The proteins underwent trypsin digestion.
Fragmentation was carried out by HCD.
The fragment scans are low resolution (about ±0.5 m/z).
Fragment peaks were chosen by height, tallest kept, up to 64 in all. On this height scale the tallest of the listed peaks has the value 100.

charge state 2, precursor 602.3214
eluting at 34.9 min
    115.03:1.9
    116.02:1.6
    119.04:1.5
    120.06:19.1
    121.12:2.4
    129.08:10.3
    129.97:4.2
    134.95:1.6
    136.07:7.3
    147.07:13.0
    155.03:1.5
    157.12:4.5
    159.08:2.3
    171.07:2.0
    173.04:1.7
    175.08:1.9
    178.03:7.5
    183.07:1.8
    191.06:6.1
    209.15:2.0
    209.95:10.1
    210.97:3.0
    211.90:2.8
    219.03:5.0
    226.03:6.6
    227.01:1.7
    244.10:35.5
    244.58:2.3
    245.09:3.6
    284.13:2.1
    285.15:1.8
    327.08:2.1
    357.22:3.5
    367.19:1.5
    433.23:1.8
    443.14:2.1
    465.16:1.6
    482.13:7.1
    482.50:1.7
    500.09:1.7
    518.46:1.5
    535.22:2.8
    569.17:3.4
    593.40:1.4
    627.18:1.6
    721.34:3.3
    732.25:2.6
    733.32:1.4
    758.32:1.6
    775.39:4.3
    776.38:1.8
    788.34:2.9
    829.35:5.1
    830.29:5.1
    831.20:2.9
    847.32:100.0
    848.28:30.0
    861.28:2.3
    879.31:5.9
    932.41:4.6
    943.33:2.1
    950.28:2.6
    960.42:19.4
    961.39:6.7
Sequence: RPIDSYDIPK
ID confidence: very high
Other possibilities: none found
Calculated monoisotopic mass: 1202.6295 Da
Explained intensity: 63%
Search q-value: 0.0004
Neutral mass: 1202.628 Da
Stretches of unproven order: R1-D4
What each peak is: b7 at 847.32 | y2 at 244.10 | b7 13C at 848.28 | b8 at 960.42 | y1 at 147.07 | a1 or y1-H2O at 129.08 | Y immonium at 136.07 | b4 at 482.13 | b8 13C at 961.39 | b7-H2O at 829.35 | b7-NH3 at 830.29 | y3 at 357.22 | b5 at 569.17 | b7-NH3 13C at 831.20 | b6 at 732.25 | b8-NH3 at 943.33 | b6 13C at 733.32